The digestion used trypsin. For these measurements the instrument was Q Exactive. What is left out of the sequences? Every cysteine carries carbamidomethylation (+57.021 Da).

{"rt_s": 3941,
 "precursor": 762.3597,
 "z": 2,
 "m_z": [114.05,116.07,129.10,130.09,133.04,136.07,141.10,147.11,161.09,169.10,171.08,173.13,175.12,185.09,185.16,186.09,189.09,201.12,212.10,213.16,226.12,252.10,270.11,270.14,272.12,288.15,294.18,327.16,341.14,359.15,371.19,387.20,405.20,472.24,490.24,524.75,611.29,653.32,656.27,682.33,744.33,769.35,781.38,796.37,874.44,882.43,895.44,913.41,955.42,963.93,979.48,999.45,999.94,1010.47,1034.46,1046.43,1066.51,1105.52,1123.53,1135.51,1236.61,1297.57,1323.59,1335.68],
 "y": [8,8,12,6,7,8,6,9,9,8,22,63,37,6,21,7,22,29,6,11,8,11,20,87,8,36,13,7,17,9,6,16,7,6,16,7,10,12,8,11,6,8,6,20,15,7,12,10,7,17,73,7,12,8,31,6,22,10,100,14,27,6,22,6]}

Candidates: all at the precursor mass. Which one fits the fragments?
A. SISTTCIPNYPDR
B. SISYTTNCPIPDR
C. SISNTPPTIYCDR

The answer is SISTTCIPNYPDR, option A. b and y ions matched: 9 for A, 6 for B and 4 for C.

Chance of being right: 99%
Marked peaks: y1+ 175.12 | y3+ 387.20 | y7+ 874.44 | y8+ 1034.46 | y9+ 1135.51 | y11+ 1323.59 | b2+ 201.12 | b3+ 288.15 | b5+ 490.24 | y6-NH3+ 744.33 | b3-H2O+ 270.14 | b4-H2O+ 371.19 | b5-H2O+ 472.24 | a2+ 173.13 | immonium C(cam) 133.04 | immonium Y 136.07